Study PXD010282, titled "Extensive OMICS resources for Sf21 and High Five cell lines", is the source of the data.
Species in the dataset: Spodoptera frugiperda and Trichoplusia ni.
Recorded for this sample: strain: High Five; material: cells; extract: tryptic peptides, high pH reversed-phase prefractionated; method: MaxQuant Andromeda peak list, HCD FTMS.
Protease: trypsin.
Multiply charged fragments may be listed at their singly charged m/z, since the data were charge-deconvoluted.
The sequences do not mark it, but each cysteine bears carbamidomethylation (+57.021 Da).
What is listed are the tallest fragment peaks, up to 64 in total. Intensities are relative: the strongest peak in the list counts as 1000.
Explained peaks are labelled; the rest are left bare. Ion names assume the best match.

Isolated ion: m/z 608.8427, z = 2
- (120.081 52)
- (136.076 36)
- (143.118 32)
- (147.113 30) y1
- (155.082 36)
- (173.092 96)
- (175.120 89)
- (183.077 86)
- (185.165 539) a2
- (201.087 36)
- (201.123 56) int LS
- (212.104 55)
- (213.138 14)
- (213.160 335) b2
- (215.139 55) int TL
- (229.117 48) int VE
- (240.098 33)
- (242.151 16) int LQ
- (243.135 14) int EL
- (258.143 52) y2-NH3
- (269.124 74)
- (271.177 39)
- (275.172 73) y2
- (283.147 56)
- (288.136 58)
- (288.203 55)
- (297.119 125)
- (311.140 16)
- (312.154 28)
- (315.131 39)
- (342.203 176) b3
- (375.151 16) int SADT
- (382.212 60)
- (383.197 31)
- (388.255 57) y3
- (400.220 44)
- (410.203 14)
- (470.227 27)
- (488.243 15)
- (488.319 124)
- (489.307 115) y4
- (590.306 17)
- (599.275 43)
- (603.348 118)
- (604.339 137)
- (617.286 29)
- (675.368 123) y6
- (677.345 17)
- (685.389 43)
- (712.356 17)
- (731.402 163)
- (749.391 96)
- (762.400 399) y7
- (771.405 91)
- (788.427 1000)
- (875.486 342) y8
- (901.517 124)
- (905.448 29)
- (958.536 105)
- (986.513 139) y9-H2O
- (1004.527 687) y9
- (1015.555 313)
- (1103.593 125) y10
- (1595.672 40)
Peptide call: IVELSADTLQK
Estimated confidence: secure
PTMs: none | Precursor mass error: -0.2 ppm | Residues whose order the peaks leave open: A6-D7